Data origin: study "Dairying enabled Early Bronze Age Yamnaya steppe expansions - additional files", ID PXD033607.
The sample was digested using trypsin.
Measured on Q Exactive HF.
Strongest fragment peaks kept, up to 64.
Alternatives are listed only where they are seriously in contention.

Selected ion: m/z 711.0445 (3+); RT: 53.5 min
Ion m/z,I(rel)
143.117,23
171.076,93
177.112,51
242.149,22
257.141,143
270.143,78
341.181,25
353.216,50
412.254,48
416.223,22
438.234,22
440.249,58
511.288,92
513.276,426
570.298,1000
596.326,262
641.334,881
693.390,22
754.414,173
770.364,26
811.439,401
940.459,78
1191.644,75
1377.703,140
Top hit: GIP[+15.9949]GVAGSVGEP[+15.9949]GPIGIAGPP[+15.9949]GAR [doubtful, 20%]; or GLP[+15.9949]GVAGSVGEP[+15.9949]GPLGIAGPP[+15.9949]GAR [doubtful, 20%]
The I/L forms fit the peaks equally well.
Measured neutral mass: 2130.112 Da
Explained peaks for the leading candidate:
ion	m/z
a2	143.117
int. P[+15.9949]G	171.076
int. GIA	242.149
y5(2+)	257.141
int. P[+15.9949]GV	270.143
b4	341.181
a5	412.254
y4	416.223
int. P[+15.9949]GPIG	438.234
b5	440.249
b6	511.288
y5	513.276
y6	570.298
y13(2+)	596.326
y7	641.334
b9	754.414
b10	811.439
y13	1191.644
b16	1377.703